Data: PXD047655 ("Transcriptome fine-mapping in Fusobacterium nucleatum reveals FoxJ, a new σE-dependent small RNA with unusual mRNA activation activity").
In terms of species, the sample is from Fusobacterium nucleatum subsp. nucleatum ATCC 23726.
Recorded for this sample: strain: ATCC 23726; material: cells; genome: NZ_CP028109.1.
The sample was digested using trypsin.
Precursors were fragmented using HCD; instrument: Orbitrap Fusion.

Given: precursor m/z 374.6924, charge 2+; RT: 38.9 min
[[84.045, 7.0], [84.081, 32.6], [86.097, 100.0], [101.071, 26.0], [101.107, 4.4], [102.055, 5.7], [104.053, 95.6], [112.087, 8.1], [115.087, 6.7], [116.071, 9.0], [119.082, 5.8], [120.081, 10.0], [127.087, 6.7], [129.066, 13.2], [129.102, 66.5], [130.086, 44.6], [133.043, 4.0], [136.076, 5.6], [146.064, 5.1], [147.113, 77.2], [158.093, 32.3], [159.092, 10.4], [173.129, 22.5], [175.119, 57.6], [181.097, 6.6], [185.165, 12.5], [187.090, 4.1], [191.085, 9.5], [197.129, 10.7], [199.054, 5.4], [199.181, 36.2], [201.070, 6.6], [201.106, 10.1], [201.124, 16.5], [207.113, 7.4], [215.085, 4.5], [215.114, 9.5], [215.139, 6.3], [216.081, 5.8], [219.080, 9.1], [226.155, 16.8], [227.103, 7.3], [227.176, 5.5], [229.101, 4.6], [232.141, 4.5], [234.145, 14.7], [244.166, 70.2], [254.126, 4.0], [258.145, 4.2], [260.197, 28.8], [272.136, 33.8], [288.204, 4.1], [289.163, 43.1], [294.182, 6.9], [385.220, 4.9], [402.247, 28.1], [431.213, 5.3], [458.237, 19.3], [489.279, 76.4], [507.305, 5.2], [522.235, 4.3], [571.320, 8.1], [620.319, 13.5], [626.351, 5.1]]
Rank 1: GAMSIGGR, firm
Calculated monoisotopic mass: 747.3698 Da
Error: +0.7 ppm
Share of listed intensity explained: 50%
Bonds covered: 6 of 7
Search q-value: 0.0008
Organism: Fusobacterium nucleatum
Neutral mass: 747.370 Da
Stretches of unproven order: G1-A2
Fragment matches: 86.097 is imm L/I, 104.053 is imm M, 489.279 is y5, 175.119 is y1, 289.163 is y3, 272.136 is y3-NH3, 158.093 is y1-NH3, 402.247 is y4, 101.071 is a2, 173.129 is internal SI-CO, 201.124 is internal SI, 620.319 is y6, 129.066 is b2, 215.114 is y2-NH3, 191.085 is internal MS-CO, 219.080 is internal MS, 112.087 is imm R-NH3, 201.070 is internal MS-H2O, 385.220 is y4-NH3, 232.141 is y2, 258.145 is internal SIG